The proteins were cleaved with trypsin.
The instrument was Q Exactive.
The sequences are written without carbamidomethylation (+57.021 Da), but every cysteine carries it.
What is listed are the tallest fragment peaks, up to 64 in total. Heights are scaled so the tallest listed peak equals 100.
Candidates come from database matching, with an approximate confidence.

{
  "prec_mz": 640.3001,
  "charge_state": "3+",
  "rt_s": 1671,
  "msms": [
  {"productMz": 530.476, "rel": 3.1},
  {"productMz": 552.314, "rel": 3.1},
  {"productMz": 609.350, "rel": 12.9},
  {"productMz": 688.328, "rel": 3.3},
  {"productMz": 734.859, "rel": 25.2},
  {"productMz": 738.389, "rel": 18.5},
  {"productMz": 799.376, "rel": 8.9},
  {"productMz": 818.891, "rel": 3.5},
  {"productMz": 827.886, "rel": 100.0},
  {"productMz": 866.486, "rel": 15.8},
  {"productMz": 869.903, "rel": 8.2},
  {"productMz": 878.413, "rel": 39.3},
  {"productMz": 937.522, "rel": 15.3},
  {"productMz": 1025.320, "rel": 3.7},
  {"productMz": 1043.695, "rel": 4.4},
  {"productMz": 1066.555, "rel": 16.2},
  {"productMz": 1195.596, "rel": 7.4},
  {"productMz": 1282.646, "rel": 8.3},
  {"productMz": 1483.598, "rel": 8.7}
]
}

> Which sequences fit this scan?
YTGEGESEEAK[Label:13C(6)]EGM[Oxidation]FVK[Label:13C(6)] (almost certain)

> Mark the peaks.
734.859: y13^2
799.376: y14^2
818.891: y15-H2O^2
827.886: y15^2
866.486: y7
869.903: y16-NH3^2
878.413: y16^2
937.522: y8
1066.555: y9
1195.596: y10
1282.646: y11

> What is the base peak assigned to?
m/z 827.886 represents y15^2, namely the last 15 residues (GEGESEEAKEGMFVK), charge 2+.